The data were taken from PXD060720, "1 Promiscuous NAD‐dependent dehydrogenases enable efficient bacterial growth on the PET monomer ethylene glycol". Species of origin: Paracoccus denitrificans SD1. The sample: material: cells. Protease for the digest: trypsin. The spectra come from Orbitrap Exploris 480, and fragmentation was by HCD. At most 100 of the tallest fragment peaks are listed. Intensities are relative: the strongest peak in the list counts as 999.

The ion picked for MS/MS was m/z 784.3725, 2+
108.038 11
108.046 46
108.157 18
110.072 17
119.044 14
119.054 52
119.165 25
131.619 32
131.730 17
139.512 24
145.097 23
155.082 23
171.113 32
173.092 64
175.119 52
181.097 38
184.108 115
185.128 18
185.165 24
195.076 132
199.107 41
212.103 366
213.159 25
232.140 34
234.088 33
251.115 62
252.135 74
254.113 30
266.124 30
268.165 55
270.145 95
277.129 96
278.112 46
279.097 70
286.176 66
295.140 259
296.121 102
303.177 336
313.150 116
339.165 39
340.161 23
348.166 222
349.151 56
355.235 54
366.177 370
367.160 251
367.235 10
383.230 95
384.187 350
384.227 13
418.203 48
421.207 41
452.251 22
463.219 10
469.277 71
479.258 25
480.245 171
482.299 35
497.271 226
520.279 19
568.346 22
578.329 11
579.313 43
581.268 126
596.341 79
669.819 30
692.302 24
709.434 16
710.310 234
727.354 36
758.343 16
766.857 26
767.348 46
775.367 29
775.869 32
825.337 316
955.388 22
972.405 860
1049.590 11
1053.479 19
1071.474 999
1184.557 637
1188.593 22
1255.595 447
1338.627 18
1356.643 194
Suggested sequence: NPTAIVFDEYDAGR
Probability correct: 0.99
Modified residues: none
Elemental formula: C69H102N18O24
Precursor error: -0.6 ppm
Bond coverage: 13 of 13
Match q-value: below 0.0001
Protein: Cobaltochelatase subunit CobS (Pden_2189, A1B437)
Order not fixed by the main ion series: none
Ion assignments: 145.097 = internal-TA-CO | 155.082 = internal-TA-H2O | 171.113 = internal-PT-CO | 173.092 = internal-TA | 175.119 = y(1) | 181.097 = internal-PT-H2O | 184.108 = a(2) | 185.128 = internal-AI | 185.165 = internal-IV-CO | 195.076 = b(2)-NH3 | 199.107 = internal-PT | 212.103 = b(2) | 213.159 = internal-IV | 232.140 = y(2) | 252.135 = internal-PTA-H2O | 268.165 = internal-TAI-H2O | 270.145 = internal-PTA | 279.097 = internal-YD | 286.176 = internal-TAI | 295.140 = b(3)-H2O | 296.121 = b(3)-NH3 | 303.177 = y(3) | 313.150 = b(3) | 366.177 = b(4)-H2O | 367.160 = b(4)-NH3 | 383.230 = internal-PTAI | 384.187 = b(4) | 418.203 = y(4) | 469.277 = a(5) | 479.258 = b(5)-H2O | 480.245 = b(5)-NH3 | 482.299 = internal-PTAIV | 497.271 = b(5) | 568.346 = a(6) | 578.329 = b(6)-H2O | 579.313 = b(6)-NH3 | 581.268 = y(5) | 596.341 = b(6) | 669.819 = y(12)-H2O²⁺ | 692.302 = y(6)-H2O | 710.310 = y(6) | 727.354 = y(13)²⁺ | 775.367 = precursor-H2O²⁺ | 775.869 = precursor-H2O²⁺+i | 825.337 = y(7) | 972.405 = y(8) | 1071.474 = y(9) | 1184.557 = y(10) | 1255.595 = y(11) | 1338.627 = y(12)-H2O | 1356.643 = y(12)